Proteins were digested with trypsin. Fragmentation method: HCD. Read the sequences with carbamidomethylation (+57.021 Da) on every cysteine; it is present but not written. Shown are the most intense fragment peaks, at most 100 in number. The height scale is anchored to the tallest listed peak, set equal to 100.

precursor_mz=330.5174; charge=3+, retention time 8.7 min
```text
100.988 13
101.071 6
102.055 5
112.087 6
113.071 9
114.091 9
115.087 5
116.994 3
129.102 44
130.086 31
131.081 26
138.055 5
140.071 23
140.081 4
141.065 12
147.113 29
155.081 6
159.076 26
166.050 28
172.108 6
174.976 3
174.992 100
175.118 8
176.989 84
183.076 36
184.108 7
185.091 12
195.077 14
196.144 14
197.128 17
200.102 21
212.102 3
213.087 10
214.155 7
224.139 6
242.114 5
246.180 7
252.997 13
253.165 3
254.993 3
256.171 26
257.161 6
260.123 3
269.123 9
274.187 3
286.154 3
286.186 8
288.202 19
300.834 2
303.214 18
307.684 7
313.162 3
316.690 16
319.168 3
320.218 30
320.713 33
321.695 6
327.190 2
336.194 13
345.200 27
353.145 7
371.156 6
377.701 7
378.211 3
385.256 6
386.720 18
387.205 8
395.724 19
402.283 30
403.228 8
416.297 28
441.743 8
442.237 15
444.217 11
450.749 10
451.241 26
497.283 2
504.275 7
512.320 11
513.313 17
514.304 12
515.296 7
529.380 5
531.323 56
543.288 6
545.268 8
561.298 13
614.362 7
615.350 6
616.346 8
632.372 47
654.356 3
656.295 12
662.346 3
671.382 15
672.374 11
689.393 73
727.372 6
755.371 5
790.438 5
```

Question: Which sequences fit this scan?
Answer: AQTGTERVK [very strong]

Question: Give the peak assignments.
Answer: {"101.071": "imm Q", "102.055": "imm E", "112.087": "imm R-NH3", "129.102": "y(1)-H2O", "130.086": "y(1)-NH3", "147.113": "y(1)", "172.108": "a(2)", "183.076": "b(2)-NH3", "200.102": "b(2)", "242.114": "int TGT-H2O", "246.180": "y(2)", "257.161": "y(4)-H2O++", "260.123": "int TGT", "307.684": "y(5)-H2O++", "316.690": "y(5)++", "336.194": "y(6)-H2O++", "345.200": "y(6)++", "385.256": "y(3)-NH3", "386.720": "y(7)-H2O++", "395.724": "y(7)++", "402.283": "y(3)", "444.217": "int GTER", "450.749": "y(8)-H2O++", "451.241": "y(8)-NH3++", "513.313": "y(4)-H2O", "531.323": "y(4)", "614.362": "y(5)-H2O", "615.350": "y(5)-NH3", "632.372": "y(5)", "671.382": "y(6)-H2O", "689.393": "y(6)", "790.438": "y(7)"}